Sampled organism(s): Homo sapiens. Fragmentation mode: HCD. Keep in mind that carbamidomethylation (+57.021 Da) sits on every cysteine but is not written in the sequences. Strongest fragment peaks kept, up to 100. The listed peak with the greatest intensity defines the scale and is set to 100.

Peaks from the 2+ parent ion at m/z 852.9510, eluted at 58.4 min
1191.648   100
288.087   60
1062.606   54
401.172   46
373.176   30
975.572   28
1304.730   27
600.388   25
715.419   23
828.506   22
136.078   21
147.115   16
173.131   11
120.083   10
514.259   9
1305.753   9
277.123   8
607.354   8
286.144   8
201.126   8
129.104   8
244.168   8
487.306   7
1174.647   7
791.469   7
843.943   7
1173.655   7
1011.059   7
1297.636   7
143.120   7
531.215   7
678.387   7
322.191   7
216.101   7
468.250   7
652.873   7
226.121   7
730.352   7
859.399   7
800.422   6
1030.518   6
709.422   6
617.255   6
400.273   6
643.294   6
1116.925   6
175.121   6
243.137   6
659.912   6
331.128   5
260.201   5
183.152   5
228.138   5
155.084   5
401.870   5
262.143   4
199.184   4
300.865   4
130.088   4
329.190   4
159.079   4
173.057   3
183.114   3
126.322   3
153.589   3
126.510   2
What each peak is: 120.083 -> immonium F | 129.104 -> y1-H2O | 130.088 -> y1-NH3 | 147.115 -> y1 | 173.057 -> b2 | 173.131 -> internal IS-CO | 183.114 -> internal IS-H2O | 201.126 -> internal IS | 243.137 -> internal IE | 244.168 -> y2 | 286.144 -> internal GDL | 288.087 -> b3 | 373.176 -> a4 | 400.273 -> y3 | 401.172 -> b4 | 487.306 -> y4 | 514.259 -> b5 | 600.388 -> y5 | 643.294 -> b6 | 652.873 -> y11^2 | 709.422 -> y12^2 | 715.419 -> y6 | 828.506 -> y7 | 843.943 -> precursor-H2O^2 | 859.399 -> b8-H2O | 975.572 -> y8 | 1062.606 -> y9 | 1173.655 -> y10-H2O | 1191.648 -> y10 | 1304.730 -> y11
Matches:
- DGDLIESFLDISRPK	firm
PTMs: none
Share of listed intensity explained: 71%
Protein: DNA damage-binding protein 1 (DDB1, Q16531)
Protein positions: 1090-1104
Observed mass: 1703.887 Da
Residues the ladder does not order: D1-G2